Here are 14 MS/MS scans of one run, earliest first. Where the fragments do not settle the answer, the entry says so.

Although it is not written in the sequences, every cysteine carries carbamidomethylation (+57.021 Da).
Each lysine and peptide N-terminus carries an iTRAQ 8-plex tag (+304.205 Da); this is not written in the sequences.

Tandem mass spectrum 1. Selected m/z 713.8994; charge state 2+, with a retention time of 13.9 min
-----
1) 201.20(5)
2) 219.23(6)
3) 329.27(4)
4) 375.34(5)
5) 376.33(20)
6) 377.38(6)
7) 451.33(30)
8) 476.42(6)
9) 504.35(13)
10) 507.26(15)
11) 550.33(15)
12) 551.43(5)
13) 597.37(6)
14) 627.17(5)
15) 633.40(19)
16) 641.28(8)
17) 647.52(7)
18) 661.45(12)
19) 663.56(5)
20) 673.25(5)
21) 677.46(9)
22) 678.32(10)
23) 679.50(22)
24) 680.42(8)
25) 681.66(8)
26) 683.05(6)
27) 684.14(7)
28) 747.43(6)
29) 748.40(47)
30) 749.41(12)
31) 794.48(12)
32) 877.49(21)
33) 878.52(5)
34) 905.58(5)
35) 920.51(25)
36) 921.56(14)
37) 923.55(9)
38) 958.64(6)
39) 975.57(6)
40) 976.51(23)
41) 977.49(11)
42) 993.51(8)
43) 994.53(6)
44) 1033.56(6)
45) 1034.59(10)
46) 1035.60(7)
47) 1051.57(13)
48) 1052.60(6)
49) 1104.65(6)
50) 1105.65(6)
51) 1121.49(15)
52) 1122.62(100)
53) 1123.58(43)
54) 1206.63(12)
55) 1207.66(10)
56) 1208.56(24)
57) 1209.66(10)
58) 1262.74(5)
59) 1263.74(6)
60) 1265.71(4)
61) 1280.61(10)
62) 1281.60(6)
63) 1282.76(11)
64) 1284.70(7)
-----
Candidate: AQEDEVK
Match probability: 0.99
Modifications: only the fixed ones; Calculated mass: 1425.7925 Da; Protein: Sec1 family domain-containing protein 1 (Scfd1, Q62991)
Peak assignments:
ion	m/z
y1	451.33
y2	550.33
y3	679.50
y4	794.48
y5	923.55
y6	1051.57
b1	376.33
b2	504.35
b3	633.40
b4	748.40
b5	877.49
b6	976.51
y3-H2O	661.45
y5-H2O	905.58
y6-H2O	1033.56
y6-NH3	1034.59
b6-H2O	958.64
a2	476.42
b1 13C	377.38
y2 13C	551.43
y3 13C	680.42
b4 13C	749.41
b5 13C	878.52
b6 13C	977.49
y6-NH3 13C	1035.60
y6 13C	1052.60

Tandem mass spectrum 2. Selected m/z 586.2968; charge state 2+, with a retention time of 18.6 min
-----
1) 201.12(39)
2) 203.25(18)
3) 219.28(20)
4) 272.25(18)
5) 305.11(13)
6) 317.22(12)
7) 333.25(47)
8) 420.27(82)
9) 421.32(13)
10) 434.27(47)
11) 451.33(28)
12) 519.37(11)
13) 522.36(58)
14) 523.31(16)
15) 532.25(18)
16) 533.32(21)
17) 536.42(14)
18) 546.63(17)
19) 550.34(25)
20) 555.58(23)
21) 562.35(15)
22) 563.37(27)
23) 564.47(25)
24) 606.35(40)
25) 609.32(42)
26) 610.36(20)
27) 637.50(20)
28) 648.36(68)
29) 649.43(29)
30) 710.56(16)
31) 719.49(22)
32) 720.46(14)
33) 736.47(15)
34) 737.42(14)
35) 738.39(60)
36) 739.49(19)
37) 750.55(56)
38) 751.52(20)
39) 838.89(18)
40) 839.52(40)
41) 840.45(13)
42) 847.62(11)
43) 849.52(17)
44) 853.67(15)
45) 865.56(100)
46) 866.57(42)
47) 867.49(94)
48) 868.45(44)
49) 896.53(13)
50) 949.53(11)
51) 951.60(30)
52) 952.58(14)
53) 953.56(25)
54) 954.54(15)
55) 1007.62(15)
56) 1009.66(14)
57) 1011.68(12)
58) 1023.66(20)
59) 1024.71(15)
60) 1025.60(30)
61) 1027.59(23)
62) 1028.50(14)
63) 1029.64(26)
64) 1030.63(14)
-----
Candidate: EEFEGTR
Match probability: 0.90
Modifications: only the fixed ones; Calculated mass: 1170.5824 Da; Protein: Nesprin-2 (Syne2, A0A8I5ZNW6)
Peak assignments:
ion	m/z
y3	333.25
y5	609.32
y6	738.39
b1	434.27
b2	563.37
b3	710.56
b4	839.52
b5	896.53
y5 13C	610.36
y6 13C	739.49
b4 13C	840.45

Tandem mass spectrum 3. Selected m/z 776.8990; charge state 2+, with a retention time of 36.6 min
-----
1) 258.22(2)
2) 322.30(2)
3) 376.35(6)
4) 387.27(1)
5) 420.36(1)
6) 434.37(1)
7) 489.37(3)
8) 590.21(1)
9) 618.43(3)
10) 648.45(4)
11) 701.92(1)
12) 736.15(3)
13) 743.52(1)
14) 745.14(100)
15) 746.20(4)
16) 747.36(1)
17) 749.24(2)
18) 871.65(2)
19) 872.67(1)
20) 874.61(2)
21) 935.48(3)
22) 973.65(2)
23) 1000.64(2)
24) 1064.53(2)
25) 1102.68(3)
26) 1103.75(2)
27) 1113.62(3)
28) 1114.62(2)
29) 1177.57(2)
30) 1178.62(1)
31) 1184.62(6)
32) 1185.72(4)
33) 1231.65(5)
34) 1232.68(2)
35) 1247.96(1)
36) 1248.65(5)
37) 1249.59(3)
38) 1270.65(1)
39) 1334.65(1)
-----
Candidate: ALEQQVEEM[+15.9949]R
Match probability: 0.90
Modifications: oxidation on M9; Calculated mass: 1551.7870 Da; Protein: Myosin-10 (Myh10, Q9JLT0)
Peak assignments:
ion	m/z
y7	935.48
y9	1177.57
b1	376.35
b2	489.37
b3	618.43
b6	973.65
b7	1102.68
b8	1231.65
b7 13C	1103.75
y9 13C	1178.62
b8 13C	1232.68

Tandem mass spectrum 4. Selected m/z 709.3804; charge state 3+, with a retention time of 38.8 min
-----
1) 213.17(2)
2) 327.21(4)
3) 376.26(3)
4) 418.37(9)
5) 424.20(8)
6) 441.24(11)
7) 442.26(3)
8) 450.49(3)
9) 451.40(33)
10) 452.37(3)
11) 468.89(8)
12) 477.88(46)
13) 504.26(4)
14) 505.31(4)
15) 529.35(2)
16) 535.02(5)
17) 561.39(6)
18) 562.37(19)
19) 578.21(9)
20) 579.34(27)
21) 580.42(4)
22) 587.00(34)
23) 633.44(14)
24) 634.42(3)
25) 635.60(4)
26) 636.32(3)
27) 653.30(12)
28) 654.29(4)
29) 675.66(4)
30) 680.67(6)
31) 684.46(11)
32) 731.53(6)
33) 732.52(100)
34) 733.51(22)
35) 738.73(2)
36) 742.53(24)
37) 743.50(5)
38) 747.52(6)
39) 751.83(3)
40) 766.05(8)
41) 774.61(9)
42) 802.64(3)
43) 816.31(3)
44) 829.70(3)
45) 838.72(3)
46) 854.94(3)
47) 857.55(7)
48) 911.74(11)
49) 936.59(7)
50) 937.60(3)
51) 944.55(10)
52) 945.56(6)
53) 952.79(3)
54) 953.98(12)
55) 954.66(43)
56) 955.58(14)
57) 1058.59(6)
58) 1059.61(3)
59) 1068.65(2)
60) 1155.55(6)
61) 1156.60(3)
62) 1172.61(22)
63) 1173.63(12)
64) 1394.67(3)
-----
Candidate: LSQVPDNNPDYQK
Match probability: 0.99
Modifications: only the fixed ones; Calculated mass: 2125.1265 Da; Protein: Lanosterol synthase (Lss, P48450)
Peak assignments:
ion	m/z
y1	451.40
y2	579.34
y3	742.53
y4	857.55
y5	954.66
y5++	477.88
y6	1068.65
y6++	535.02
y9	1394.67
y10++	747.52
y12++	854.94
b1	418.37
b3	633.44
b4	732.52
b6	944.55
b7	1058.59
b8	1172.61
b8++	587.00
b9++	635.60
b11++	774.61
b12++	838.72
y2-H2O	561.39
y2-NH3	562.37
y5-H2O	936.59
y1 13C	452.37
y2 13C	580.42
b3 13C	634.42
b4 13C	733.51
y3 13C	743.50
b6 13C	945.56
y5 13C	955.58
b7 13C	1059.61
b8 13C	1173.63

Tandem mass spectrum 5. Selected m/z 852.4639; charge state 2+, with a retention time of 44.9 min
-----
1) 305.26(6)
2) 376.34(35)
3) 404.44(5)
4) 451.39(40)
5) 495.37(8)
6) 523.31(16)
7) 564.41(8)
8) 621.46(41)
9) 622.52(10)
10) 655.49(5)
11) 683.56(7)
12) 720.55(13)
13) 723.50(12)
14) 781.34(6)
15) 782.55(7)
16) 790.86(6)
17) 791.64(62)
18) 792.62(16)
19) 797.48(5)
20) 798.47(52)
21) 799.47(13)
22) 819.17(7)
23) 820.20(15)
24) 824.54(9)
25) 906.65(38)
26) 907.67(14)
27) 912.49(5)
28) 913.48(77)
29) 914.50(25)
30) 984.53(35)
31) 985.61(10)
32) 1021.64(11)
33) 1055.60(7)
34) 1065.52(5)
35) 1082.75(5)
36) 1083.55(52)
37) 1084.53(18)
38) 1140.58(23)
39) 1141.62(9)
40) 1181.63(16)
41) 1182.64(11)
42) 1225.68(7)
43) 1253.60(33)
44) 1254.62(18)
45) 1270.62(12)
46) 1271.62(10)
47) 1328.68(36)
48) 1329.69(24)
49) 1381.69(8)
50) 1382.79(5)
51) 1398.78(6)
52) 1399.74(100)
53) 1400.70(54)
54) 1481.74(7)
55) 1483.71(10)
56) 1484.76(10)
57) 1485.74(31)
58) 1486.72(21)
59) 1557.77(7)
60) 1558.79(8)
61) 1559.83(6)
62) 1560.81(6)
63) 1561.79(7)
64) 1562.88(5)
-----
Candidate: AFCDDAVGLK
Match probability: 0.99
Modifications: only the fixed ones; Calculated mass: 1702.9174 Da; Protein: RAP1 GTPase activating protein 2 (Rap1gap2, A0A8I6AMZ1)
Peak assignments:
ion	m/z
y1	451.39
y2	564.41
y3	621.46
y4	720.55
y5	791.64
y6	906.65
y7	1021.64
y8	1181.63
y9	1328.68
b1	376.34
b2	523.31
b3	683.56
b4	798.47
b5	913.48
b6	984.53
b7	1083.55
b8	1140.58
b9	1253.60
b7-H2O	1065.52
a2	495.37
a3	655.49
a7	1055.60
a9	1225.68
y3 13C	622.52
y5 13C	792.62
b4 13C	799.47
y6 13C	907.67
b5 13C	914.50
b6 13C	985.61
b7 13C	1084.53
b8 13C	1141.62
y8 13C	1182.64
b9 13C	1254.62
y9 13C	1329.69

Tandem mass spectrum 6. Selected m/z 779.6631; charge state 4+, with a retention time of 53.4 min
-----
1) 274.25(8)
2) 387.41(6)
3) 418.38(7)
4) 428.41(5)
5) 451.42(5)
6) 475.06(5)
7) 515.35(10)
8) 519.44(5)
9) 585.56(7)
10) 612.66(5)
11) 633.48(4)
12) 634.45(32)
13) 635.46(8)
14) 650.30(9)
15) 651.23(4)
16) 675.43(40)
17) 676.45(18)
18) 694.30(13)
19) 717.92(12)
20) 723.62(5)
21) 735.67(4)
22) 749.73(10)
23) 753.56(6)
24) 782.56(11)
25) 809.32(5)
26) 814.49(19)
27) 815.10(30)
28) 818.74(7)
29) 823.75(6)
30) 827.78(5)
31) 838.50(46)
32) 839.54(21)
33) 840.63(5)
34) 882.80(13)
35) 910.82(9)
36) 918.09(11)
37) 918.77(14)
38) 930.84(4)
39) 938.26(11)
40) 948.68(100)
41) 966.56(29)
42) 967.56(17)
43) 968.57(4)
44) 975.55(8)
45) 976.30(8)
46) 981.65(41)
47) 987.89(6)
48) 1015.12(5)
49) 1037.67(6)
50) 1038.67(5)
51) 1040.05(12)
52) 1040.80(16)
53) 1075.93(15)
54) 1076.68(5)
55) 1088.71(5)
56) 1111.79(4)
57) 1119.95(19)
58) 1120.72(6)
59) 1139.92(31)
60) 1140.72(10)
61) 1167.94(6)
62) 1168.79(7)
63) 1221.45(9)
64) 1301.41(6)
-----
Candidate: LTDFPPIKDQADEAQYCQLVR
Match probability: 0.99
Modifications: only the fixed ones; Calculated mass: 3114.6269 Da; Protein: Branched-chain alpha-ketoacid dehydrogenase kinase (Bckdk, Q00972)
Peak assignments:
ion	m/z
y2	274.25
y3	387.41
y4	515.35
y5	675.43
y6	838.50
y7	966.56
y8	1037.67
y16++	1119.95
b1	418.38
b2	519.44
b3	634.45
b7	1088.71
b9++	818.74
b10++	882.80
b11++	918.09
b13++	1040.05
b14++	1075.93
b15++	1139.92
b16++	1221.45
b17++	1301.41
y7-H2O	948.68
b6 or b12++	975.55
b3 13C	635.46
y5 13C	676.45
y6 13C	839.54
y7 13C	967.56

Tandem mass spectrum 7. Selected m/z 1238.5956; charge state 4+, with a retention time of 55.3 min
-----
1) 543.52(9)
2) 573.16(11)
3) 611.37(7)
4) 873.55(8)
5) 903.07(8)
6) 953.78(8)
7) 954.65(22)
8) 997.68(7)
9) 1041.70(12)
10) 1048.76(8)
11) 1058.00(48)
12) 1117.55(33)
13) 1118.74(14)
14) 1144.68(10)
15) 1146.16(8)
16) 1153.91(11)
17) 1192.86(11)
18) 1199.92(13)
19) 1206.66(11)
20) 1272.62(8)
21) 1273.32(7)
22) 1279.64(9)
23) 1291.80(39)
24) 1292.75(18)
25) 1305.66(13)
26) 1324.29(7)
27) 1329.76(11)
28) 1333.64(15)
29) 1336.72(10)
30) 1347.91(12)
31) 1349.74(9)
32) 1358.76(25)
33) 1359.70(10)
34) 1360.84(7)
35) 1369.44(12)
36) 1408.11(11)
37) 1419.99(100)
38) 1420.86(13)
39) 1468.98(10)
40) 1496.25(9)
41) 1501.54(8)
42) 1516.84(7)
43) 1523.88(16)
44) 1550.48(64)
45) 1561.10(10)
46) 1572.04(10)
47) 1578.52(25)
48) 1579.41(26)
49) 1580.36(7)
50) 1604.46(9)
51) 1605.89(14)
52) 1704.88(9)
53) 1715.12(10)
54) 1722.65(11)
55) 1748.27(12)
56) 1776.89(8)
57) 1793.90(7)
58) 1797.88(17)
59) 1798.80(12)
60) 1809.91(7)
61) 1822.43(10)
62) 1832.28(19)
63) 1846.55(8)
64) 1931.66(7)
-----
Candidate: ENGLNAGLAFPTGCSLNNCAAHYTPNAGDTTVLQYDDICK
Match probability: 0.90
Modifications: only the fixed ones; Calculated mass: 4950.3472 Da
Peak assignments:
ion	m/z
y2	611.37
y5	954.65
y6	1117.55
y8	1358.76
y16++	1058.00
b9	1144.68
b10	1291.80
b15	1793.90
b23++	1369.44
b24++	1419.99
b27++	1561.10
b31++	1748.27
b15-NH3	1776.89
y6 13C	1118.74
b10 13C	1292.75
y8 13C	1359.70

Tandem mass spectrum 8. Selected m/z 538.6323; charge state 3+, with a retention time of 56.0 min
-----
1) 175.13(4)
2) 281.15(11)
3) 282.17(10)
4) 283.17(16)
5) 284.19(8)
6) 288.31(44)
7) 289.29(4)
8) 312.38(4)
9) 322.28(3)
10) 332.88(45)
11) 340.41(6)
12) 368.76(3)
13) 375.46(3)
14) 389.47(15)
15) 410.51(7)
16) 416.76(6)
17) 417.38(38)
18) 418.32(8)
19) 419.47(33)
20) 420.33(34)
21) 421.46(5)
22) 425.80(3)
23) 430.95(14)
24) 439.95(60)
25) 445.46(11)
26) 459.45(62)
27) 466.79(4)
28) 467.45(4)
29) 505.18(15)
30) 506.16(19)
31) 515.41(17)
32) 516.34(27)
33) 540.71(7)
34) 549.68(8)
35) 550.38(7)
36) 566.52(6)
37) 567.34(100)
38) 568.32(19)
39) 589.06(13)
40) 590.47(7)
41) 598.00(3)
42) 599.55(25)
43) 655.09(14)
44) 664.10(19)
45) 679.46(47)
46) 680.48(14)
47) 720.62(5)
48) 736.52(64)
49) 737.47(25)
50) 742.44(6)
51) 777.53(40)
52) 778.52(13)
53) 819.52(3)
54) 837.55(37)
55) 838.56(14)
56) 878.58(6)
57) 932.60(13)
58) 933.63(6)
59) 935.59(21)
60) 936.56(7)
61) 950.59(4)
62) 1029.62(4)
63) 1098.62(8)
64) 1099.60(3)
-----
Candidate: DFPLTGYVELR
Match probability: 0.99
Modifications: only the fixed ones; Calculated mass: 1612.8768 Da; Protein: NADH dehydrogenase [ubiquinone] iron-sulfur protein 3, mitochondrial (Ndufs3, D3ZG43)
Peak assignments:
ion	m/z
y1	175.13
y2	288.31
y3	417.38
y4	516.34
y5	679.46
y5++	340.41
y6	736.52
y6++	368.76
y7	837.55
y7++	419.47
y8	950.59
y10++	598.00
b1	420.33
b2	567.34
b3++	332.88
b4	777.53
b4++	389.47
b5	878.58
b5++	439.95
b6	935.59
b7	1098.62
b7++	549.68
b8++	599.55
b9++	664.10
b10++	720.62
y7-H2O	819.52
y8-H2O	932.60
y9-H2O	1029.62
y9-H2O++	515.41
y10-H2O++	589.06
b5-H2O++	430.95
b6-H2O++	459.45
b8-H2O++	590.47
b9-H2O++	655.09
y3 13C	418.32
b1 13C	421.46
b2 13C	568.32
y5 13C	680.48
y6 13C	737.47
b4 13C	778.52
y7 13C	838.56
b6 13C	936.56
b7 13C	1099.60

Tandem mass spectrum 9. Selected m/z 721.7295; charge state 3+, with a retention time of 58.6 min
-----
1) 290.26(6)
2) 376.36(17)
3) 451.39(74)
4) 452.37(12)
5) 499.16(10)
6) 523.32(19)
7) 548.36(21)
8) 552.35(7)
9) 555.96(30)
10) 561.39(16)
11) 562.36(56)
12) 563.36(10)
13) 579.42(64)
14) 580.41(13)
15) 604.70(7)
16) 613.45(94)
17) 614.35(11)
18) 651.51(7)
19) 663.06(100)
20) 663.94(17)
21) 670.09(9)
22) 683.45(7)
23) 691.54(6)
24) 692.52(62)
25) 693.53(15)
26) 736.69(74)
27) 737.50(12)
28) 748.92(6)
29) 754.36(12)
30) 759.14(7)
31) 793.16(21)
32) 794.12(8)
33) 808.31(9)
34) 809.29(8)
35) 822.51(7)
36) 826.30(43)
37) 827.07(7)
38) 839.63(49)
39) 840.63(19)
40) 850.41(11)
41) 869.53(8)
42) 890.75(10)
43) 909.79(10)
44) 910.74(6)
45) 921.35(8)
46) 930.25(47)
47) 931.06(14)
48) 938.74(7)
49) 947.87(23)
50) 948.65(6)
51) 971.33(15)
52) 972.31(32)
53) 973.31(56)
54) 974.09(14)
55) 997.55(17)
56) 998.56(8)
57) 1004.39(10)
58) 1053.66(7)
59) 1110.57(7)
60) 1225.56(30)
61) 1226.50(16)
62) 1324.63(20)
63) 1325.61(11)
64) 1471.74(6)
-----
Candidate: AFCADQLDVFLQK
Match probability: 0.99
Modifications: only the fixed ones; Calculated mass: 2162.1655 Da; Protein: RNA binding motif protein 27 (Rbm27, A0ABK0L4J7)
Peak assignments:
ion	m/z
y1	451.39
y2	579.42
y2++	290.26
y3	692.52
y4	839.63
y5	938.74
y6	1053.66
b1	376.36
b2	523.32
b3	683.45
b4	754.36
b5	869.53
b6	997.55
b6++	499.16
b7	1110.57
b7++	555.96
b8	1225.56
b8++	613.45
b9	1324.63
b9++	663.06
b10	1471.74
b10++	736.69
b11++	793.16
y2-H2O	561.39
y2-NH3	562.36
y4-NH3	822.51
y1 13C	452.37
y2-NH3 13C	563.36
y2 13C	580.41
y3 13C	693.53
y4 13C	840.63
b6 13C	998.56
b8 13C	1226.50
b9 13C	1325.61

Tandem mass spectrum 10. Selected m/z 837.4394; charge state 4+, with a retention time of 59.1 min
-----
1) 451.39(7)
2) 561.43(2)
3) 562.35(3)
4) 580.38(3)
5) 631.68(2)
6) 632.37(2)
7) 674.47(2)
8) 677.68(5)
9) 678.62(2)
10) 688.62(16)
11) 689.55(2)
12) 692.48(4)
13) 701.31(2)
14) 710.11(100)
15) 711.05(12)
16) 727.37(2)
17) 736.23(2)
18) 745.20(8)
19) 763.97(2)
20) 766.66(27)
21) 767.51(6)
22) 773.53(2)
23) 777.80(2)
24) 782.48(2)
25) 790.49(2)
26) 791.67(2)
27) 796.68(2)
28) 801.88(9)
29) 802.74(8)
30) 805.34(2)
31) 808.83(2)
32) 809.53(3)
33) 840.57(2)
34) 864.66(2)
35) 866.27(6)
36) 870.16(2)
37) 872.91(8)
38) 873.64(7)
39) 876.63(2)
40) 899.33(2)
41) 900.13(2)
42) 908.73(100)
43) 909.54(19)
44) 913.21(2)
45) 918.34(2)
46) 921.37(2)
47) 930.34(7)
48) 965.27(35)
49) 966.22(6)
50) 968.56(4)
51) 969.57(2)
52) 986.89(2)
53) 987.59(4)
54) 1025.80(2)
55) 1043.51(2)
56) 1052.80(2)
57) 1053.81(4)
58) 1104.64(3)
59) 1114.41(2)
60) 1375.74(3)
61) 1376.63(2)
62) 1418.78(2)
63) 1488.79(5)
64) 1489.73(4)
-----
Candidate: ENEFYM[+15.9949]QLLQQALPPEQQM[+15.9949]LQK
Match probability: 0.99
Modifications: oxidation on M6 and oxidation on M19; Calculated mass: 3345.7199 Da; Protein: Macoilin (Maco1, Q4V7D3)
Peak assignments:
ion	m/z
y1	451.39
y3	692.48
y9++	710.11
y10++	766.66
y11++	801.88
y12++	866.27
y13++	930.34
y14++	986.89
b5	987.59
b8	1375.74
b8++	688.62
b9	1488.79
b9++	745.20
b11++	872.91
b12++	908.73
b13++	965.27
y2-NH3	562.35
y3-H2O	674.47
b8 13C	1376.63
b9 13C	1489.73

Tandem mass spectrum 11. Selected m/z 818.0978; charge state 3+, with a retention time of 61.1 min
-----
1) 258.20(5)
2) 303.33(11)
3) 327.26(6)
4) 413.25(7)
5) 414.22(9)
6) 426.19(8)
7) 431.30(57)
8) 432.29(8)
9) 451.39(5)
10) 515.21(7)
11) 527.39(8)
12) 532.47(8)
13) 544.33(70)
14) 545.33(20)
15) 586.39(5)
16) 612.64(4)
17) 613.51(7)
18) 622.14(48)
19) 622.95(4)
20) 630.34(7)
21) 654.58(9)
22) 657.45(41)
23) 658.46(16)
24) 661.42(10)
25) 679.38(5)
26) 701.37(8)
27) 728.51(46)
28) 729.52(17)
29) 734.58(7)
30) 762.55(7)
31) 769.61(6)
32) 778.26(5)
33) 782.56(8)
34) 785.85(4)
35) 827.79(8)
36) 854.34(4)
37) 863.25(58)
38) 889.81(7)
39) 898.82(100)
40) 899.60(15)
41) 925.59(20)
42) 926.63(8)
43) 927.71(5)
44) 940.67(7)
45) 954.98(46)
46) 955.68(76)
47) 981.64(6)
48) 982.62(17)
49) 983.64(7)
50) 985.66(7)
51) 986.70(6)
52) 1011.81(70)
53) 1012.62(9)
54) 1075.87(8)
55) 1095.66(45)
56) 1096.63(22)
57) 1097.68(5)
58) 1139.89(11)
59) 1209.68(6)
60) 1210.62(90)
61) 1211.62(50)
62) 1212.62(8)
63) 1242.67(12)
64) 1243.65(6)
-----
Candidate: NLETYGLDPCSVAAILQQR
Match probability: 0.99
Modifications: only the fixed ones; Calculated mass: 2451.2735 Da
Peak assignments:
ion	m/z
y2	303.33
y3	431.30
y4	544.33
y5	657.45
y6	728.51
y9	985.66
y11	1242.67
y11++	622.14
y12++	679.38
b2	532.47
b3	661.42
b4	762.55
b5	925.59
b6	982.62
b7	1095.66
b8	1210.62
b9++	654.58
b13++	863.25
b14++	898.82
b15++	954.98
b16++	1011.81
b18++	1139.89
y3-H2O	413.25
y3-NH3	414.22
y4-NH3	527.39
y7-NH3	782.56
y3 13C	432.29
y4 13C	545.33
y5 13C	658.46
y6 13C	729.52
b5 13C	926.63
b6 13C	983.64
b7 13C	1096.63
b8 13C	1211.62
y11 13C	1243.65

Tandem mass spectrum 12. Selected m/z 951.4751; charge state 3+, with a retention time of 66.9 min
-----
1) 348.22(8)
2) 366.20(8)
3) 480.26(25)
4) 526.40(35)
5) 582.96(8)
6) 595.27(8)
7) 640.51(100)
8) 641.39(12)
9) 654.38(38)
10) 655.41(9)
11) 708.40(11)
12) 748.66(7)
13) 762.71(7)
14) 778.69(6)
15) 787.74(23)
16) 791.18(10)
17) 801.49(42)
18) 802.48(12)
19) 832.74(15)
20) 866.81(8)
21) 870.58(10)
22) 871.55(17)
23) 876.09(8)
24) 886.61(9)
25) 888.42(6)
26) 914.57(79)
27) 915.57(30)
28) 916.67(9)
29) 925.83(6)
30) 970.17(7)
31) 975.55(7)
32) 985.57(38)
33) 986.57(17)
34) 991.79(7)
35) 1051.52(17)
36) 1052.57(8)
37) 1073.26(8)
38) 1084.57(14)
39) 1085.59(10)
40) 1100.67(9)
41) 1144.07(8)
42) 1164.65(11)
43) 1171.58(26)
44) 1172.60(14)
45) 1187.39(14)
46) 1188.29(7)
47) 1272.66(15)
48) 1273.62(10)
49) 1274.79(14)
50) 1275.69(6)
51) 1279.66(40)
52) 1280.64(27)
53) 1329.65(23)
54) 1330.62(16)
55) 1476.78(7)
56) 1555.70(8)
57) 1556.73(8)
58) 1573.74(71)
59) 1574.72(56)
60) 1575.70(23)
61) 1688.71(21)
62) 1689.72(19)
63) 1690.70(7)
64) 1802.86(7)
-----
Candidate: SFDFIHLDPFGTSVNYLDSAFR
Match probability: 0.99
Modifications: only the fixed ones; Calculated mass: 2851.4124 Da; Protein: tRNA (guanine(27)-N(2))-dimethyltransferase (Trmt1l, Q496Z9)
Peak assignments:
ion	m/z
y4	480.26
y5	595.27
y6	708.40
y7	871.55
y8	985.57
y9	1084.57
y10	1171.58
y11	1272.66
y12	1329.65
y13	1476.78
y14	1573.74
y14++	787.74
y15	1688.71
y17++	970.17
b3	654.38
b4	801.49
b5	914.57
b6	1051.52
b6++	526.40
b7	1164.65
b7++	582.96
b8	1279.66
b8++	640.51
b10++	762.71
b11++	791.18
b15++	991.79
b16++	1073.26
b18++	1187.39
b13-H2O++	876.09
a5	886.61
b3 13C	655.41
b4 13C	802.48
b5 13C	915.57
y8 13C	986.57
b6 13C	1052.57
y9 13C	1085.59
y10 13C	1172.60
y11 13C	1273.62
b8 13C	1280.64
y12 13C	1330.62
y14 13C	1574.72
y15 13C	1689.72

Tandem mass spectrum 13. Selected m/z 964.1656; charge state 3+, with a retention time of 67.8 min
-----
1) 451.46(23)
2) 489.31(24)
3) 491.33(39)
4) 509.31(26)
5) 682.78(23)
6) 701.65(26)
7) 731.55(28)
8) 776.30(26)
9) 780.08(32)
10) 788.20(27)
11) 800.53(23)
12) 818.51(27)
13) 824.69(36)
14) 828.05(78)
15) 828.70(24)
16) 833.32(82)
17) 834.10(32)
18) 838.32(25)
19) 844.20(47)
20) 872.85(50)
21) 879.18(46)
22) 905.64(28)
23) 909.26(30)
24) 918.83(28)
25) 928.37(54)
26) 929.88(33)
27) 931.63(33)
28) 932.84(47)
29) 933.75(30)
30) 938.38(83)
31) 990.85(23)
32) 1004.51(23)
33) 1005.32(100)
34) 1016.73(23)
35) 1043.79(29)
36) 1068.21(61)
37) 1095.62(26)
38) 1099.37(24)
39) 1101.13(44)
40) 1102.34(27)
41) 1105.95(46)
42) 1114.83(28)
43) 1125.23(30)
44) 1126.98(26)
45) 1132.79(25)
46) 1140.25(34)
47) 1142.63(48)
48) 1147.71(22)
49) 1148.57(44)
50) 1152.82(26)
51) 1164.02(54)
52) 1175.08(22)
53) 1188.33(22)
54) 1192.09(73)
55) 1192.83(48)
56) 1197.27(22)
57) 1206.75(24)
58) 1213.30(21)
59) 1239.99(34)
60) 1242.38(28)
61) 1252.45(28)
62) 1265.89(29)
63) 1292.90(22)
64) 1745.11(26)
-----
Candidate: not identified

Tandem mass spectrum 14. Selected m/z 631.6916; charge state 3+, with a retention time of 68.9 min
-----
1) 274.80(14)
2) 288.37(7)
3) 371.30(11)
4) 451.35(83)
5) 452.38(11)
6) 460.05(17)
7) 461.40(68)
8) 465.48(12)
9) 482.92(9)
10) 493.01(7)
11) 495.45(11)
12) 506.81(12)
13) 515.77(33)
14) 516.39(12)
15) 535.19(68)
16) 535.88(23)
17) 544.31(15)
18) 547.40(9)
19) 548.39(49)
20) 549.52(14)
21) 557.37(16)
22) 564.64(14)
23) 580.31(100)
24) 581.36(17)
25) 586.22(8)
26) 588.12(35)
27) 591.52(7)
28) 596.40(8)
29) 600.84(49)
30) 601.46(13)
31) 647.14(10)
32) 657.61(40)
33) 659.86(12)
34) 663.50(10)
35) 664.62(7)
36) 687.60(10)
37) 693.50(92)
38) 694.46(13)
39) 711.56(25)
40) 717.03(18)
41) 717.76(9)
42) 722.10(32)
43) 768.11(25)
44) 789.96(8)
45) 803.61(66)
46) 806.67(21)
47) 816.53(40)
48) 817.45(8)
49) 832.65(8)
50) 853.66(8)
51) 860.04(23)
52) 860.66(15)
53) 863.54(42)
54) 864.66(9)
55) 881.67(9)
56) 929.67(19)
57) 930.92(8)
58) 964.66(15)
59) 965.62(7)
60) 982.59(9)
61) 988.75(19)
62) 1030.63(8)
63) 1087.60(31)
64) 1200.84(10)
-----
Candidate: GVPEELTGLLEYLR
Match probability: 0.99
Modifications: only the fixed ones; Calculated mass: 1892.0562 Da; Protein: Transient receptor potential cation channel subfamily V member 2 (Trpv2, Q9WUD2)
Peak assignments:
ion	m/z
y2	288.37
y3	451.35
y4	580.31
y5	693.50
y6	806.67
y7	863.54
y8	964.66
y8++	482.92
y12++	717.03
b2	461.40
b4	687.60
b5	816.53
b6	929.67
b7	1030.63
b7++	515.77
b8	1087.60
b8++	544.31
b9	1200.84
b9++	600.84
b10++	657.61
b11++	722.10
b12++	803.61
b13++	860.04
y3 13C	452.38
y4 13C	581.36
y5 13C	694.46
b5 13C	817.45
y7 13C	864.66
y8 13C	965.62

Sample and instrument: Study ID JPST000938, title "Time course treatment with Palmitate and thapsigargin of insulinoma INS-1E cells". Organism of origin: Rattus rattus. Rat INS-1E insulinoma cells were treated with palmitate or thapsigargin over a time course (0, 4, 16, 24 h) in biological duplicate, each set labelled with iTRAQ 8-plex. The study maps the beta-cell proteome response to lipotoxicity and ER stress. Conditions of this sample: material: INS-1E insulinoma cells; strain: INS-1E. The peptides result from digestion with trypsin. These are CID spectra acquired on LTQ Orbitrap Velos. Expect fragment mass errors of up to 0.5 m/z.